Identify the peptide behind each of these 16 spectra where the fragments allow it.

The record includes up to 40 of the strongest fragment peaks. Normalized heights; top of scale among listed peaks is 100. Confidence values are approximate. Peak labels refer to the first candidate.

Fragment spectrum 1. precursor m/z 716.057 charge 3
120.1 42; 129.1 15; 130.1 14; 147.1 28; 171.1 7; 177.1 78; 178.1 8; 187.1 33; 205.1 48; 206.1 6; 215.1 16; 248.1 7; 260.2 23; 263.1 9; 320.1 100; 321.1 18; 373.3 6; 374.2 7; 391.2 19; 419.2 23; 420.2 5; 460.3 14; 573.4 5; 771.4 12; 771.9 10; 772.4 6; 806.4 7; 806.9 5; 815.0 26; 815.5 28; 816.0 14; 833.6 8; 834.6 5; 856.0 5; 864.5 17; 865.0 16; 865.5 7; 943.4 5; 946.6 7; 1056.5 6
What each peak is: none
Possible peptides: not identified
Neutral mass: 2145.149 Da

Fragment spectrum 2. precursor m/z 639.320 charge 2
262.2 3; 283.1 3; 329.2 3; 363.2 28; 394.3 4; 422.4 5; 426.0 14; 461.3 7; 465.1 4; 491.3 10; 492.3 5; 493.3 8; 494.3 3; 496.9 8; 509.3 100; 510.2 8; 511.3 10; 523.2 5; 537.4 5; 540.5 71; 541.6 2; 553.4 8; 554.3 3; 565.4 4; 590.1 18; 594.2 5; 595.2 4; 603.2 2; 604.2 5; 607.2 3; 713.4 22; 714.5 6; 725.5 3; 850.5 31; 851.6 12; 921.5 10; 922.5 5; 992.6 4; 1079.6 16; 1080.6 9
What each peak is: none
Possible peptides: unidentified
Neutral mass: 1276.625 Da

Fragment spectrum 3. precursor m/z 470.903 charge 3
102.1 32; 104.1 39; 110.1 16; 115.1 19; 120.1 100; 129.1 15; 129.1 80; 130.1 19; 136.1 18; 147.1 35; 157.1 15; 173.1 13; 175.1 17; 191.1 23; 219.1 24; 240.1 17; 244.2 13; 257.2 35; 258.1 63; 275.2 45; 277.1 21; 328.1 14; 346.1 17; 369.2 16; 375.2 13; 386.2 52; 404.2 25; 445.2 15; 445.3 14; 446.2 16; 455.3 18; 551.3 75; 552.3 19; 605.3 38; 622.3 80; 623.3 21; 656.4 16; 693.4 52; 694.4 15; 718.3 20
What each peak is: none
Possible peptides: unknown
Neutral mass: 1409.687 Da

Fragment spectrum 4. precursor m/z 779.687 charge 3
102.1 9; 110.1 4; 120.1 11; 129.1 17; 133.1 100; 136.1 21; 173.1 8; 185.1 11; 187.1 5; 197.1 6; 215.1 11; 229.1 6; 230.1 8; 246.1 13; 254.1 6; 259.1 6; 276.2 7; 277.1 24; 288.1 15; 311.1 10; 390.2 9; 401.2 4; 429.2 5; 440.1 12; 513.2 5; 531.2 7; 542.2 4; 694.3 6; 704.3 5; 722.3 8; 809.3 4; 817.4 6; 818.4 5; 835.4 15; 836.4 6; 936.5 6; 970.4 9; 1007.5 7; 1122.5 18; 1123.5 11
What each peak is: none
Possible peptides: none found
Neutral mass: 2336.039 Da

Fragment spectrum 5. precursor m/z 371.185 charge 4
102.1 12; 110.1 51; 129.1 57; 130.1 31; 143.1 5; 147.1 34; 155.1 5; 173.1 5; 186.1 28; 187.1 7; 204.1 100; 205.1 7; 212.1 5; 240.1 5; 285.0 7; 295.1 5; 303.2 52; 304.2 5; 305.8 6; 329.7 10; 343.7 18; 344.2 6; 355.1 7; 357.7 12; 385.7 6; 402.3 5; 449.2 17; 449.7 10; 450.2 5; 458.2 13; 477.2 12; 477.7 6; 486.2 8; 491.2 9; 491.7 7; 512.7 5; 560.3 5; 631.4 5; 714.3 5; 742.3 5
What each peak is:
110.1,imm H
129.1,y(1)-H2O
143.1,a(1)
147.1,y(1)
186.1,y(2)-H2O
204.1,y(2)
303.2,y(3)
343.7,y(6)++
402.3,y(4)
491.2,b(7)-H3PO4++
Possible peptides: {"[Acetyl]-QT[Phospho]KEWHFVVGK with an M+1 precursor": "90%"}
Modified residues: acetylation on the N-terminus and phosphorylation on T2
Monoisotopic mass: 1479.6912 Da
Neutral mass: 1480.711 Da (M+1 peak)
Stretches of unproven order: Q1-W5, H6-F7

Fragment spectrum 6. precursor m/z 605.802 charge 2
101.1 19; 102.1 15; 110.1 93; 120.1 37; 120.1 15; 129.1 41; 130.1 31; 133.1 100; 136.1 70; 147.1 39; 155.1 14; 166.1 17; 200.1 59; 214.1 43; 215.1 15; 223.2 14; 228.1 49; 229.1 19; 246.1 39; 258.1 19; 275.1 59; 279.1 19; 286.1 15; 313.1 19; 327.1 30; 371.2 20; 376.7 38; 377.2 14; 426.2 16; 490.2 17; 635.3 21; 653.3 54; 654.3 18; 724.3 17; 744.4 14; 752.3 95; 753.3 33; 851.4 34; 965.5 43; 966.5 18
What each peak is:
129.1,y(1)-H2O
147.1,y(1)
228.1,y(2)-H2O
246.1,y(2)
376.7,y(6)++
426.2,y(7)++
752.3,y(6)
753.3,y(6) 13C
851.4,y(7)
Possible peptides: {"ELDVLS[Phospho]EPVK with an M+2 precursor": "99%"}
Modified residues: phosphorylation on S6
Monoisotopic mass: 1207.5737 Da
Neutral mass: 1209.589 Da (M+2 peak)
Stretches of unproven order: E1-D3, L5-P8

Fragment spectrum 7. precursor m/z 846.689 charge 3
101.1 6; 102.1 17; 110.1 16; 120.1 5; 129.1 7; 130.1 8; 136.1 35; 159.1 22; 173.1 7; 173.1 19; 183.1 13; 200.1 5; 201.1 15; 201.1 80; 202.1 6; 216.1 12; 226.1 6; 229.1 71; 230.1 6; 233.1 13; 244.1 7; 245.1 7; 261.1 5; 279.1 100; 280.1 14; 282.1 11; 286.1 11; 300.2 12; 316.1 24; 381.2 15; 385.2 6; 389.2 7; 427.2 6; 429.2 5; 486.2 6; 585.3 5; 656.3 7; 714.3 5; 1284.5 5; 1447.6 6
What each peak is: none
Possible peptides: no peptide assigned
Neutral mass: 2537.045 Da

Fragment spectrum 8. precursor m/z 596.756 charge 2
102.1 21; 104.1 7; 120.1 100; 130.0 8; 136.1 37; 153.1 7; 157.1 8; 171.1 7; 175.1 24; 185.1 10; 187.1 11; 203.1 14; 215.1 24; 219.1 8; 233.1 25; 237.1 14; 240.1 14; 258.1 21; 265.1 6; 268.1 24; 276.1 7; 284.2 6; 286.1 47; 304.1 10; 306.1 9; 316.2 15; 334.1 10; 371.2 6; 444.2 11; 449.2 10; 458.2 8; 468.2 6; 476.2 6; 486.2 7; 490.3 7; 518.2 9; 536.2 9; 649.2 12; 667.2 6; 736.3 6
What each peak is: none
Possible peptides: no reliable match
Neutral mass: 1191.497 Da

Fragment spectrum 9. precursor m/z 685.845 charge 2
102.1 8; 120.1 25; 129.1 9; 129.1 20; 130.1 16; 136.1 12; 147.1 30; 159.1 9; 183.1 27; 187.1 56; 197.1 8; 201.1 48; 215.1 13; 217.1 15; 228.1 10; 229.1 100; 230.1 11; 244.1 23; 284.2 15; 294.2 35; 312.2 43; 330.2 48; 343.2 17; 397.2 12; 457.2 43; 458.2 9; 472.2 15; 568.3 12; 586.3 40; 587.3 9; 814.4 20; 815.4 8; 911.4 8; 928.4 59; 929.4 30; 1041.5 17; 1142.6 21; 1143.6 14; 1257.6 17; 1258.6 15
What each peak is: none
Possible peptides: not identified
Neutral mass: 1369.675 Da

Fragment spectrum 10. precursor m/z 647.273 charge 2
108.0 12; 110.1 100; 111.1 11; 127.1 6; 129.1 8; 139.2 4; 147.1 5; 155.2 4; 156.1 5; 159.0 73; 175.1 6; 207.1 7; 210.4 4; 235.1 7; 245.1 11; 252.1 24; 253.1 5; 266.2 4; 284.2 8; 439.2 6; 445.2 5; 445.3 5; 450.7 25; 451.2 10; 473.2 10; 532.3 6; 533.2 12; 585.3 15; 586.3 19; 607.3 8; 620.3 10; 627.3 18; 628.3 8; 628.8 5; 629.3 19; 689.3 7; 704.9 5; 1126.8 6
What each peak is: none
Possible peptides: unassigned
Neutral mass: 1292.531 Da

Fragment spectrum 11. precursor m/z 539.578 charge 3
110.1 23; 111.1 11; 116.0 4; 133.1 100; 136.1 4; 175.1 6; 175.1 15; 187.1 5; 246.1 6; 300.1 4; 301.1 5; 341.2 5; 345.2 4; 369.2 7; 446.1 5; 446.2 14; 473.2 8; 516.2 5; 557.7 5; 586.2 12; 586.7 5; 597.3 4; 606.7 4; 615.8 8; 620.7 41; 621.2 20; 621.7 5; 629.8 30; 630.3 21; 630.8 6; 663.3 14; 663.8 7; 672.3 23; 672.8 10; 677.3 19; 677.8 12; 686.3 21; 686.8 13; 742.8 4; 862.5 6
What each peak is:
246.1,y(2)
341.2,b(2)-H2O
345.2,y(3)
446.2,b(3)
473.2,y(9)-H3PO4++
586.2,y(10)++
620.7,y(11)-H2O++
629.8,y(11)++
677.3,b(11)-H2O++
686.3,b(11)++
Possible peptides: {"Y[Phospho]DSKFGET[Phospho]LAVVK": "80%", "YDS[Phospho]KFGET[Phospho]LAVVK": "20%"}
Neutral mass: 1615.712 Da

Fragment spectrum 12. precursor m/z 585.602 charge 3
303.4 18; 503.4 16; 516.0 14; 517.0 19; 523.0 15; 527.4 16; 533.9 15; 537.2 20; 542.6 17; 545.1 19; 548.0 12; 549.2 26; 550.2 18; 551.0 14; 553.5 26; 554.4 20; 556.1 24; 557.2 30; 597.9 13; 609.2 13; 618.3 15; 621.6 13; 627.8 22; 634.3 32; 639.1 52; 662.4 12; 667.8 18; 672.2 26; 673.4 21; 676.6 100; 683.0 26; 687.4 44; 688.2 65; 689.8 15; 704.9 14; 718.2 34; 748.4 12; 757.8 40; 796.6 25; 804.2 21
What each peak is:
303.4,y(2)
618.3,b(4)
Possible peptides: {"S[Phospho]RT[Phospho]IS[Phospho]ANLIQQKR": "99%"}
Modified residues: phosphorylation on S1, phosphorylation on T3 and phosphorylation on S5
Monoisotopic mass: 1753.7679 Da
Neutral mass: 1753.784 Da
Stretches of unproven order: S1-I4, S5-Q11, K12-R13

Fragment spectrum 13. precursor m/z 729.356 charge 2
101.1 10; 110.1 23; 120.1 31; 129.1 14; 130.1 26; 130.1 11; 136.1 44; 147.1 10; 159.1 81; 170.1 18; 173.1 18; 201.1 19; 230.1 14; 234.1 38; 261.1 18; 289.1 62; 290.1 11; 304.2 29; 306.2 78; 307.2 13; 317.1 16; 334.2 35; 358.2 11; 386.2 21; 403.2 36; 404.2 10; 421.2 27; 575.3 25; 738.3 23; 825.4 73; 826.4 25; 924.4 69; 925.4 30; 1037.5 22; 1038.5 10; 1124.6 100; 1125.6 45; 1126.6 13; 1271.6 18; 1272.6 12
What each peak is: none
Possible peptides: unassigned
Neutral mass: 1456.697 Da

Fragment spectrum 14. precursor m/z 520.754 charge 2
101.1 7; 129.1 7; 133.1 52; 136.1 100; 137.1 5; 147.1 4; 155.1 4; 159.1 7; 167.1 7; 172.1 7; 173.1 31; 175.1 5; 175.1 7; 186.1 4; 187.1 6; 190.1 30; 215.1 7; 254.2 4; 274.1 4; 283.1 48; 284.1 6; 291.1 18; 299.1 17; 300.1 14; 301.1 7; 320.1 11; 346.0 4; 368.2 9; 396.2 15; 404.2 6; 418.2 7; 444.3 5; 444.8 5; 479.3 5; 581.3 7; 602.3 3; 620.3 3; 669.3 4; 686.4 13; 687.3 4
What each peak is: none
Possible peptides: not identified
Neutral mass: 1039.493 Da

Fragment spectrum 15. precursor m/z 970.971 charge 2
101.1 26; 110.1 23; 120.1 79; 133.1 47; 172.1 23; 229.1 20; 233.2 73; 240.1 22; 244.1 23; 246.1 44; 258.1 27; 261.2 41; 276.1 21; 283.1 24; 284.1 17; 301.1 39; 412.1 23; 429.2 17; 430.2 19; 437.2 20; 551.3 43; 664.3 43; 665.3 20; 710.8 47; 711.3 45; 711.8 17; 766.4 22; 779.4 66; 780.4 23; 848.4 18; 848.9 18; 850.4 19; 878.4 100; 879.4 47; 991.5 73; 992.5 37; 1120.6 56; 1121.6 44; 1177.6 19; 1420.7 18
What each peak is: none
Possible peptides: unassigned
Neutral mass: 1939.927 Da

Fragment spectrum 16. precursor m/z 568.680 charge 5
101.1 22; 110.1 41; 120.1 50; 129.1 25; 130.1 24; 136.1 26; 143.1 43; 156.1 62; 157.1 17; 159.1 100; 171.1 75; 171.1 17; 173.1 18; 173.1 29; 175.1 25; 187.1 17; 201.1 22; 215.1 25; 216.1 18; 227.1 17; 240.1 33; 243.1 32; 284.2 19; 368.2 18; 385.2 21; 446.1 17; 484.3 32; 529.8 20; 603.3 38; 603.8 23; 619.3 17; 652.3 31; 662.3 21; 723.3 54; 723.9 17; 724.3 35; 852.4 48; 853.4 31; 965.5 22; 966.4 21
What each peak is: none
Possible peptides: not identified
Neutral mass: 2838.364 Da

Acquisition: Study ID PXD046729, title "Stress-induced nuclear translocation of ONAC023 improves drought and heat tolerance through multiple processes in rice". Organism(s): Oryza sativa. The study asks how the rice NAC transcription factor ONAC023 is moved into the nucleus under drought and heat stress. Anti-FLAG immunoprecipitation followed by mass spectrometry was done on seedlings of a line overexpressing FLAG-tagged ONAC023 and on wild-type seedlings, after drought or heat stress, in two repeats, to find interacting proteins. Instrument = LTQ Orbitrap Velos. Expect fragment mass errors of up to 0.5 m/z.